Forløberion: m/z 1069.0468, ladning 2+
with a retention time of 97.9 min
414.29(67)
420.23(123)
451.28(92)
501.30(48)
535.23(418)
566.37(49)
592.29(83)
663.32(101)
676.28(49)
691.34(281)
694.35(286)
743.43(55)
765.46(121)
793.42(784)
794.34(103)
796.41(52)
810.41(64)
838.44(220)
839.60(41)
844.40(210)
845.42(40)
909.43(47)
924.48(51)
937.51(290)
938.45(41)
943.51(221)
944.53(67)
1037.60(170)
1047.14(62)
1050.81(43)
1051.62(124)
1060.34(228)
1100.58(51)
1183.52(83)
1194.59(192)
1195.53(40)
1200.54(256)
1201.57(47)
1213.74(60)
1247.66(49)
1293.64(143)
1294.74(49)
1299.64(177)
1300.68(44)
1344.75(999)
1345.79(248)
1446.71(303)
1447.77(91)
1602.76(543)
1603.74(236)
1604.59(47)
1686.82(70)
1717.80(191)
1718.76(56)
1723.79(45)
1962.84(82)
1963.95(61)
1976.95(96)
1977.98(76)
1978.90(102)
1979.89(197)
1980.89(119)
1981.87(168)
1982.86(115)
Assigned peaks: 414.29 [y4], 501.30 [y5], 743.43 [y7], 844.40 [y8], 943.51 [y9], 1200.54 [y11], 1299.64 [y12], 1446.71 [y13], 1602.76 [y15], 1717.80 [y16], 420.23 [b1], 535.23 [b2], 592.29 [b3], 691.34 [b4], 838.44 [b5], 937.51 [b6], 1194.59 [b8], 1293.64 [b9], 1723.79 [b13], 1962.84 [b16], 1183.52 [y11-NH3], 663.32 [a4], 810.41 [a5], 909.43 [a6], 1037.60 [a7], 1060.34 [precursor-H2O++], 839.60 [b5 M+1], 845.42 [y8 M+1], 938.45 [b6 M+1], 944.53 [y9 M+1], 1195.53 [b8 M+1], 1201.57 [y11 M+1], 1294.74 [b9 M+1], 1300.68 [y12 M+1], 1447.77 [y13 M+1], 1603.74 [y15 M+1], 1718.76 [y16 M+1], 1963.95 [b16 M+1]
Peptide call: (+304.21)-DDGVFVQEVTQNSPAAR [almost certain]
Precursor error: +0.9 ppm | Intensity explained: 56% | Source protein: Neuroblast differentiation-associated protein AHNAK (AHNAK, Q09666)

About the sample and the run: Sample: Homo sapiens. Recorded for this sample: strain: HEK293; material: streptavidin pulldown of cell lysate; extract: biotinylated proteins (BASU proximity labelling, streptavidin enrichment); mixed conditions: ZIKV sfRNA-BoxB or control RNA motif, Zika virus or mock infection. Digestion protease: trypsin. Which instrument and fragmentation? Q Exactive HF and CID. Fragments were measured at unit resolution, so match them within 0.5 m/z.